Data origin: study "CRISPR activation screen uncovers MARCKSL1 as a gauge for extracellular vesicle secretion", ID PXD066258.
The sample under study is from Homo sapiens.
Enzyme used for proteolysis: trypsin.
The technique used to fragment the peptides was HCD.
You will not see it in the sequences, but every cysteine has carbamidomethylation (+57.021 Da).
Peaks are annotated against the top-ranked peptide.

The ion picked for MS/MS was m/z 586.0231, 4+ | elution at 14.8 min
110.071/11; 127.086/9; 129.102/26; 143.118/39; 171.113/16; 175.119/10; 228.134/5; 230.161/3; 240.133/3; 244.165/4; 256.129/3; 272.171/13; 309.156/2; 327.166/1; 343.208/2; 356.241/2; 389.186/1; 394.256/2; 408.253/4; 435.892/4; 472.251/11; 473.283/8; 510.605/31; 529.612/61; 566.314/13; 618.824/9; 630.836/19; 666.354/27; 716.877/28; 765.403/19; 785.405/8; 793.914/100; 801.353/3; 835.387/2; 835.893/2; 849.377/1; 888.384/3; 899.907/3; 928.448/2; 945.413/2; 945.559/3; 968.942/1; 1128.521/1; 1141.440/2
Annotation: 801.353 [y6], 888.384 [y7], 945.413 [y8], 356.241 [b3], 408.253 [b7^2], 618.824 [b10^2], 835.387 [b14^2], 899.907 [b15^2], 129.102 [y1-H2O], 389.186 [y3-NH3], 110.071 [H immonium], 835.893 [b14^2 iso1]
Possible identities:
  AKRPKPHCFNCGSEEHQMK - 90%
Mods: only the fixed ones; Molecular formula: C97H153N33O29S3; Theoretical neutral mass: 2340.0674 Da; Error: -1.8 ppm; Intensity explained: 13%; Cleavages seen: 8 of 18; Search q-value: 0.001; Species: Homo sapiens; Neutral mass: 2340.063 Da; Residues the ladder does not order: A1-R3, P4-H7, C8-N10, H16-K19